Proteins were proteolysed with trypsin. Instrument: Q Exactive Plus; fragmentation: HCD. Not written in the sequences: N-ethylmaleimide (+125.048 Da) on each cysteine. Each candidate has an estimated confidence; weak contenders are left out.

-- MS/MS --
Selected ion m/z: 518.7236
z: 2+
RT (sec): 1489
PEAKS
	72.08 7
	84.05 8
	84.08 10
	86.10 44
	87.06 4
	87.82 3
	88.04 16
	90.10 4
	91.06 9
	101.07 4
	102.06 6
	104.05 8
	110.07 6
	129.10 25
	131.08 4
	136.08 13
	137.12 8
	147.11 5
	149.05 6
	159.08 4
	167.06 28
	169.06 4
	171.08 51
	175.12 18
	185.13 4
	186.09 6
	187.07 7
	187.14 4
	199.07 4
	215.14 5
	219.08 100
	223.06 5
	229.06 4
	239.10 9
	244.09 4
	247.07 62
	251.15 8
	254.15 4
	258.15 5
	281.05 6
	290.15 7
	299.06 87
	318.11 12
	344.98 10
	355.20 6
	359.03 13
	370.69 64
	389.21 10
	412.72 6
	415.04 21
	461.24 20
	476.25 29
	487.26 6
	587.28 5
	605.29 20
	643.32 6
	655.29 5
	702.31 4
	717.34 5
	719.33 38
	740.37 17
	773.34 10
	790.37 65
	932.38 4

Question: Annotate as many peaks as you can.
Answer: y1 +R at 175.12 | y2 +D at 290.15 | y3 +V at 389.21 | y4 +S at 476.25 | y5 +E at 605.29 | y6 +N at 719.33 | y7 +A at 790.37 | b2 +DM at 247.07 | b3 +A at 318.11 | y5-18 at 587.28 | y6-17 at 702.31 | y7-17 at 773.34 | b2-18 at 229.06 | a1 at 88.04 | a2 at 219.08 | AN internal at 186.09 | NE internal at 244.09 | immonium V at 72.08 | immonium E-18 at 84.05 | immonium N at 87.06 | immonium E at 102.06 | immonium M at 104.05

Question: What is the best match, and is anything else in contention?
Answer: DMANESVDR
Estimated confidence: secure, 99%

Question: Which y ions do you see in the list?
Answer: y1, y2, y3, y4, y5, y6 and y7.